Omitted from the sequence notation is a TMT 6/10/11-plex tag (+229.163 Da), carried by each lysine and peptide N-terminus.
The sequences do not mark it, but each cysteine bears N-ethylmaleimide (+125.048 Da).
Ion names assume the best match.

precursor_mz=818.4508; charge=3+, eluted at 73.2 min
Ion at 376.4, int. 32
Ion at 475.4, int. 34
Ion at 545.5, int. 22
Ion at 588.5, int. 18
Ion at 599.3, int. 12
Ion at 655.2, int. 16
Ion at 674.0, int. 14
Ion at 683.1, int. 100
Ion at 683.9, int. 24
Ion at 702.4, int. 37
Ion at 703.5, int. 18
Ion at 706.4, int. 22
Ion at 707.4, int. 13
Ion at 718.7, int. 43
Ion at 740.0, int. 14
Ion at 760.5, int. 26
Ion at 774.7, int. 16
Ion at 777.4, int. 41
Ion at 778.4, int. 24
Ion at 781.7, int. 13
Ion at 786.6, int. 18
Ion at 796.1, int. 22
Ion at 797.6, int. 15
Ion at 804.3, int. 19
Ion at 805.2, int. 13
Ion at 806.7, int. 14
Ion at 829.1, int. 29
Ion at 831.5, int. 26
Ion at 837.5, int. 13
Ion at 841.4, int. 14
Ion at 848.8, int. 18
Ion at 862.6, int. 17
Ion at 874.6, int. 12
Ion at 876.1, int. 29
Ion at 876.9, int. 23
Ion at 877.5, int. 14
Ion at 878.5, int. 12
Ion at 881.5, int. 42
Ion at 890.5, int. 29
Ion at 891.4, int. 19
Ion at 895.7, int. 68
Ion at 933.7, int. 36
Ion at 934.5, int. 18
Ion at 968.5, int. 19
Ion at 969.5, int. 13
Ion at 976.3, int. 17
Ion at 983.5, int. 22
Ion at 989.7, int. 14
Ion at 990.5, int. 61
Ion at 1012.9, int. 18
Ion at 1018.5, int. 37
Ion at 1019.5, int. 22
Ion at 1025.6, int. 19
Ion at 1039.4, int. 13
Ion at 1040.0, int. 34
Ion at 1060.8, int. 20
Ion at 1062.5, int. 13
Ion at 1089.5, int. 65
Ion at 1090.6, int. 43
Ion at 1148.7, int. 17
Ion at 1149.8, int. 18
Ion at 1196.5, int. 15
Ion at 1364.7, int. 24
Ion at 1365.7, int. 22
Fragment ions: 376.4 -> y1 | 475.4 -> y2 | 588.5 -> y3 | 702.4 -> y4 | 831.5 -> y5 | 968.5 -> y6 | 1196.5 -> y7 | 1364.7 -> y9 | 683.1 -> y9^2 | 718.7 -> y10^2 | 874.6 -> y13^2 | 1012.9 -> y15^2 | 706.4 -> b4 | 777.4 -> b5 | 890.5 -> b6 | 1018.5 -> b7 | 1089.5 -> b8 | 545.5 -> b8^2 | 933.7 -> b14^2 | 1039.4 -> b16^2 | 674.0 -> y9-H2O^2 | 703.5 -> y4 13C | 707.4 -> b4 13C | 778.4 -> b5 13C | 891.4 -> b6 13C | 969.5 -> y6 13C | 1019.5 -> b7 13C | 1090.6 -> b8 13C | 1365.7 -> y9 13C
Ranked matches:
  TVFEALQAPACHENLVK (0.99)
Modifications: only the fixed ones
Elemental formula: C105[13C]8H179N25[15N]2O31S
Error: +4.7 ppm
Share of listed intensity explained: 52%
Cleavages seen: 13 of 16
Protein match: AP-2 complex subunit alpha-2 (Ap2a2, P17427)
Taxon: Mus musculus
Neutral mass: 2452.331 Da

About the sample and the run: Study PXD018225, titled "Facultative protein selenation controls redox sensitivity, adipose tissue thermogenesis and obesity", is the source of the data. Species sampled: Mus musculus. Digestion of the proteins employed trypsin. Which instrument and fragmentation? LTQ Orbitrap Velos and CID. The fragment scans are low resolution (about ±0.5 m/z).